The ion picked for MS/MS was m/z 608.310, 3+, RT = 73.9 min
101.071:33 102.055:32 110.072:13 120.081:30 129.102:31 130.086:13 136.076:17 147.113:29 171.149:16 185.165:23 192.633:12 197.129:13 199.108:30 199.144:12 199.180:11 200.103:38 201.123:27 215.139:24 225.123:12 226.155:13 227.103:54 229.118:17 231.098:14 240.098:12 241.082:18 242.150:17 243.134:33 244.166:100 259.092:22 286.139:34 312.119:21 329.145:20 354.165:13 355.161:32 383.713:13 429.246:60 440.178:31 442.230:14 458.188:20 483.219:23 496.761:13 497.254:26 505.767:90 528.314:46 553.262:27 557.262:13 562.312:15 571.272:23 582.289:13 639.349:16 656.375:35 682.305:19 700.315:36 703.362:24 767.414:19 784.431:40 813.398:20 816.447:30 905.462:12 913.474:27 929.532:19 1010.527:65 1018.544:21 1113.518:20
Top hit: QEAQ[Deamidated]LELPEQQVGQPK
Estimated probability: 75%
Runners-up: Q[Deamidated]EAQLELPEQQVGQPK [25%]
From protein: Involucrin (IVL, P07476)
Assignments, assuming the first:
101.07,a1
102.06,imm E
129.10,y1-H2O
130.09,y1-NH3
147.11,y1
199.11,internal-PE-CO
215.14,internal-Q[Deamidated]L-CO
226.16,y2-H2O
227.10,internal-PE
240.10,b2-H2O
241.08,b2-NH3
243.13,internal-Q[Deamidated]L
244.17,y2
312.12,b3-NH3
329.15,b3
355.16,internal-PEQ
429.25,y4
440.18,b4-H2O
458.19,b4
483.22,internal-PEQQ
496.76,y9-H2O^2
497.25,y9-NH3^2
505.77,y9^2
528.31,y5
553.26,b5-H2O
562.31,y10^2
571.27,b5
582.29,internal-PEQQV
639.35,y6-NH3
656.38,y6
682.31,b6-H2O
700.32,b6
784.43,y7
813.40,b7
913.47,y8
1010.53,y9

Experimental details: This sample is of Homo sapiens origin. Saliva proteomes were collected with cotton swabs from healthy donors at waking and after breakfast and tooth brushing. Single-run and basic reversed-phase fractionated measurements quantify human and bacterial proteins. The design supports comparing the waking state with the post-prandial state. Digestion enzyme: trypsin. Fragmentation technique: HCD.